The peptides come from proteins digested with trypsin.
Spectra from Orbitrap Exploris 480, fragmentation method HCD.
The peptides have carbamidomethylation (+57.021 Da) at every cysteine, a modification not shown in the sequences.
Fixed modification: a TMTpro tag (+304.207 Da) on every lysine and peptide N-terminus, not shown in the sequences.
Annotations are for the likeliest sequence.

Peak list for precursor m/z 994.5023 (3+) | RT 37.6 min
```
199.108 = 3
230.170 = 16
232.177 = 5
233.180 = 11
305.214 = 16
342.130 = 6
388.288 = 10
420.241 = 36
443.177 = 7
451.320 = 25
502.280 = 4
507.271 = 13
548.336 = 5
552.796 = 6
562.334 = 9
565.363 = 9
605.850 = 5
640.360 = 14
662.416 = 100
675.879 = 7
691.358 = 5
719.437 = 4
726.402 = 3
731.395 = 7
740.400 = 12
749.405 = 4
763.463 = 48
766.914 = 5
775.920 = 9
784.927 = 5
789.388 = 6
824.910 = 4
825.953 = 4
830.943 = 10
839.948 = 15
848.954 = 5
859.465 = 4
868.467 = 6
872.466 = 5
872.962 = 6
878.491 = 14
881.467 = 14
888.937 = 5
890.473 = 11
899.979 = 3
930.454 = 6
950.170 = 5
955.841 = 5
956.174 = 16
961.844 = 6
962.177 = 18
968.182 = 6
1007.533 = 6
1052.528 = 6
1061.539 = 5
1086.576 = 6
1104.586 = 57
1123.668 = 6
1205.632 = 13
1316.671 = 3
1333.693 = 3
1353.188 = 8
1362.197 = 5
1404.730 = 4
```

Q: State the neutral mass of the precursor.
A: In daltons, 2980.485, from (m/z − 1.00728) × 3.

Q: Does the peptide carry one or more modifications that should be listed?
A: Yes, it is modified: phosphorylation on S7.

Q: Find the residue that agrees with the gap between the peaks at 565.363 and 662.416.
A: Delta = 97.053; match: proline (P) (residue mass 97.053).

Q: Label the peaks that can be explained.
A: y1 +K at 451.320 | y2 +N at 565.363 | y3 +P at 662.416 | y4 +T at 763.463 | y5 +D at 878.491 | y6 +E at 1007.533 | y7 +P at 1104.586 | y7^2+ at 552.796 | y8 +T at 1205.632 | y9 +Q at 1333.693 | y10 +A at 1404.730 | b1 +D at 420.241 | b2 +S at 507.271 | b4 +PS at 691.358 | b5 +K at 1123.668 | b5^2+ at 562.334 | b6^2+ +S at 605.850 | b9^2+ +S[Phospho]AE at 789.388 | b10^2+ +A at 824.910 | b11^2+ +Q at 888.937 | y2-NH3 at 548.336 | y7-H2O at 1086.576 | y9-NH3 at 1316.671 | b7-H3PO4^2+ at 640.360 | b8-H3PO4^2+ at 675.879 | b9-H3PO4^2+ at 740.400 | b10-H3PO4^2+ at 775.920 | b11-H3PO4^2+ at 839.948 | b12-H3PO4^2+ at 890.473 | b12-H2O^2+ at 930.454 | precursor-H3PO4^3+ at 961.844 | internal TP at 199.108 | internal PED at 342.130 | internal TPED at 443.177 | whole tag at 305.214 | precursor-H3PO4^3+ 13C at 962.177

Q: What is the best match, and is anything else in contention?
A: DSPSKSS[Phospho]AEAQTPEDTPNK (probable, 95%) or DSPSKS[Phospho]SAEAQTPEDTPNK (unlikely, 5%)
Too few site-determining ions to place the modification firmly.

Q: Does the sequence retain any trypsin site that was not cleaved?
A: After K5; 1 in total.